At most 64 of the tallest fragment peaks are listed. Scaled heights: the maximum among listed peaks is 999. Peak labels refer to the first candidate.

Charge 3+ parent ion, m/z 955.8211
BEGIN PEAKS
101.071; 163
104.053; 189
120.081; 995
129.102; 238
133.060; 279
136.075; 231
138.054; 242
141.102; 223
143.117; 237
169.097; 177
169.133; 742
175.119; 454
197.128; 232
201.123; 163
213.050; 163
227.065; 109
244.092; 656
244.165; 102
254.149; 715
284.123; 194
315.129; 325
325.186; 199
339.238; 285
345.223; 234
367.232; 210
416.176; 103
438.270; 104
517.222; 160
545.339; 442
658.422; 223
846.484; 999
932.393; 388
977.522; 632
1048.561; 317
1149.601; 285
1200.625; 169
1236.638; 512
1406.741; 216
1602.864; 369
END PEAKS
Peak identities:
* 101.071 = immonium Q
* 104.053 = immonium M
* 120.081 = immonium F
* 141.102 = internal-AP-CO
* 169.097 = internal-AP
* 169.133 = internal-PV-CO
* 175.119 = y_1
* 197.128 = internal-PV
* 201.123 = internal-IS
* 227.065 = b_2-NH3
* 244.092 = b_2
* 254.149 = internal-PVG
* 315.129 = b_3
* 325.186 = internal-APVG
* 345.223 = y_3
* 367.232 = internal-PVGI
* 416.176 = b_4
* 545.339 = y_5
* 658.422 = y_6
* 846.484 = y_8
* 932.393 = b_9
* 977.522 = y_9
* 1048.561 = y_10
* 1149.601 = y_11
* 1236.638 = y_12
* 1406.741 = y_14
* 1602.864 = y_16
Best hit: DQATSSDNIFIAPVGISTAMGMISLGLR
Posterior probability: 99%
Runners-up: nothing close
Modifications: none | Elemental formula: C123H205N33O41S2 | Calculated monoisotopic mass: 2864.4412 Da | Mass error: +0.1 ppm | Bonds covered: 15 of 27 | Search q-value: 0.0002 | Organism: Rattus norvegicus | Neutral mass: 2864.441 Da | Order taken from the database: D1-Q2, S5-I9, F10-A12, P13-V14, G15-I16, G21-M22, S24-L25, G26-L27

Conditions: Material from Rattus norvegicus was analysed. Protein cleavage by trypsin.